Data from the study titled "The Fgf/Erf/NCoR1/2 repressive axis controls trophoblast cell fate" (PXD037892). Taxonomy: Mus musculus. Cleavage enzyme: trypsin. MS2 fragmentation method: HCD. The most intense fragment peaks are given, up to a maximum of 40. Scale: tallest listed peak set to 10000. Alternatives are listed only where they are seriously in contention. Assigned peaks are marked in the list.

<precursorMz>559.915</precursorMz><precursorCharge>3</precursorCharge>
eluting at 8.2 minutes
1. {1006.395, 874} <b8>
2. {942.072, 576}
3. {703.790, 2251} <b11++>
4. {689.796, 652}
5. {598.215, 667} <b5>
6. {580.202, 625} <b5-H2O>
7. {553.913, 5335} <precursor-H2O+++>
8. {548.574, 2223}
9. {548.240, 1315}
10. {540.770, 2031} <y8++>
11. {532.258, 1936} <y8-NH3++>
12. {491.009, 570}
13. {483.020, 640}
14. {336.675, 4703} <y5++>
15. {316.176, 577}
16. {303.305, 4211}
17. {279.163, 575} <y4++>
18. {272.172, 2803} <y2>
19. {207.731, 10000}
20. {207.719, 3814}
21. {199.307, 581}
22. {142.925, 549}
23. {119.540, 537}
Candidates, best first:
* ESEHDHRDDREPR | 90%
Monoisotopic mass: 1676.7251 Da
Explained intensity: 45%
Protein's organism: Mus musculus
Observed mass: 1676.723 Da
Order not shown by the fragments: E1-D5, H6-D8, R10-E11, P12-R13